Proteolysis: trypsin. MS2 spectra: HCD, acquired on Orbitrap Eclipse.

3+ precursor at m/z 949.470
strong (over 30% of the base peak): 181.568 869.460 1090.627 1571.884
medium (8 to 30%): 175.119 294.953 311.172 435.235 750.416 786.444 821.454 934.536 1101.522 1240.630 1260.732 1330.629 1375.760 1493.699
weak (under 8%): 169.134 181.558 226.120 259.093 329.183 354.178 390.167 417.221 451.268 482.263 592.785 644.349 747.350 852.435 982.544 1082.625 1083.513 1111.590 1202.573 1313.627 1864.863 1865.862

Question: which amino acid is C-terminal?
Arginine (R).

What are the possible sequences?
[+42.0106]-SDYSLK[+42.0106]HSVTQYLEEIPQQVQNR - 99%

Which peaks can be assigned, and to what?
y1 at 175.119, int(PQ) at 226.120, int(EE) at 259.093, int(VTQ-H2O) at 311.172, int(VTQ) at 329.183, int(PQQ) at 354.178, y3 at 417.221, y7++ at 435.235, b10-H2O++ at 592.785, y5 at 644.349, b12++ at 747.350, y7-NH3 at 852.435, y7 at 869.460, y8 at 982.544, b9-H2O at 1083.513, b9 at 1101.522, y9 at 1111.590, b10 at 1202.573, y10 at 1240.630, b11 at 1330.629, b12 at 1493.699, b15 at 1864.863, b15 M+1 at 1865.862

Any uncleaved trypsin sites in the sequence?
No, none.

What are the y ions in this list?
y1, y3, y5, y7, y8, y9 and y10.

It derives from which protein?
General transcription and DNA repair factor IIH subunit TFB2 (TFB2, Q02939), residues 2 to 24.